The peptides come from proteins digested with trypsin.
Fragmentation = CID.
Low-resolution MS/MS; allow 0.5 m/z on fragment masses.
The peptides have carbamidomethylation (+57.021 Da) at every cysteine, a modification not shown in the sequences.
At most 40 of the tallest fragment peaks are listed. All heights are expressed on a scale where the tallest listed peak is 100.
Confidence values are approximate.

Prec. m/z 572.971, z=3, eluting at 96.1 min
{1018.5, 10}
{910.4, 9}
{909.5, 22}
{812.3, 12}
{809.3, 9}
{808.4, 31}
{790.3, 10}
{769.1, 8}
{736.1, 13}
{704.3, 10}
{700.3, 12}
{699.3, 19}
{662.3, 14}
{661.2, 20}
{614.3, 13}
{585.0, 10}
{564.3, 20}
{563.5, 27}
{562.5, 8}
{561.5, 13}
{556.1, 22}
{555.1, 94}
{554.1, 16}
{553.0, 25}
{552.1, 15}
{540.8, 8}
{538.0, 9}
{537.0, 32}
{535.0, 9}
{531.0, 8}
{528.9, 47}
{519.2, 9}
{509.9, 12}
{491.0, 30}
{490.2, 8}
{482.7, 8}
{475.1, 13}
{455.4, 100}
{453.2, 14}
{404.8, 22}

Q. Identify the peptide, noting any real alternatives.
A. VFDSVLFPIFDYVR [very high, 99%]

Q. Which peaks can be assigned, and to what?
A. 404.8 b7^2 | 453.2 b8^2 | 455.4 y7^2 | 509.9 b9^2 | 528.9 y8^2 | 552.1 y4 | 661.2 b6 | 699.3 y5 | 736.1 y12^2 | 790.3 b7-H2O | 808.4 b7 | 812.3 y6 | 909.5 y7 | 910.4 y7 M+1 | 1018.5 b9

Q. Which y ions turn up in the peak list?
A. y4, y5, y6, y7, y8 and y12.

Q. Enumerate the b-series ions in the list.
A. b6, b7, b8 and b9.

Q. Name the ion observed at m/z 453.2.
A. m/z 453.2 is due to b8^2, that is, the first 8 residues (VFDSVLFP), charge 2+.

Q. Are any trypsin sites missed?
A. It has none.